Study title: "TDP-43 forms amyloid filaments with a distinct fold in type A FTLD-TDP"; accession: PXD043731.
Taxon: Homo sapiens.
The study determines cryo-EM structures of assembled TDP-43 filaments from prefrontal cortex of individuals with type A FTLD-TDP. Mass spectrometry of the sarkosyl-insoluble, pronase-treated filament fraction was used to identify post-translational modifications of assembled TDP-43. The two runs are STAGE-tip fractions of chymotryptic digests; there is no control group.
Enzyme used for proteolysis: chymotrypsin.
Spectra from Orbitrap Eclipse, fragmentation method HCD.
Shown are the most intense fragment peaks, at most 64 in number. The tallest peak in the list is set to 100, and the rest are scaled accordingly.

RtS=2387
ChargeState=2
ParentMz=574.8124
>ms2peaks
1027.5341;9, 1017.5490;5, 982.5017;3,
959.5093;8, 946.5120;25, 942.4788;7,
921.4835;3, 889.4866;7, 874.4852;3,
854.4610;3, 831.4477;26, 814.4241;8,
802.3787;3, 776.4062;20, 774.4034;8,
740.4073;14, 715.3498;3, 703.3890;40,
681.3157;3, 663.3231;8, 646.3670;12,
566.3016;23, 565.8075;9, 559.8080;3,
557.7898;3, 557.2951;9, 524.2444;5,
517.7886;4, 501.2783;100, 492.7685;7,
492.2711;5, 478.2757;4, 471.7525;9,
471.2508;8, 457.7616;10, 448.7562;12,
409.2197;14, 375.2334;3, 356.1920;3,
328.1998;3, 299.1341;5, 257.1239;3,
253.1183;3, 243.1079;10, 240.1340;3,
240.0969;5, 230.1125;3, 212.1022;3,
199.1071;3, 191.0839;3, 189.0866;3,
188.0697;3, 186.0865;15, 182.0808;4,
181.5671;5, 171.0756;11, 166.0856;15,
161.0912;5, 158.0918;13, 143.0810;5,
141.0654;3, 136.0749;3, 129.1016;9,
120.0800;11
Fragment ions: 166.0856 y1 +F | 253.1183 y2 +S | 409.2197 y3 +R | 524.2444 y4 +D | 517.7886 y9(2+) | 186.0865 b2 +NA | 243.1079 b3 +G | 356.1920 b4 +I | 740.4073 b7 +LRD | 448.7562 b8(2+) +R | 492.2711 b9(2+) +S | 663.3231 y5-NH3 | 776.4062 y6-NH3 | 889.4866 y7-NH3 | 946.5120 y8-NH3 | 1017.5490 y9-NH3 | 158.0918 a2 | 328.1998 a4 | 565.8075 prec-H2O(2+) | 566.3016 prec-NH3(2+) | 120.0800 imm(F)
Candidates, best first:
- NAGILRDRSF (99%)
PTMs: none
Formula: C49H81N17O15
Precursor error: +0.4 ppm
Bond coverage: 8 of 9
Organism: Homo sapiens
Stretches of unproven order: L5-R6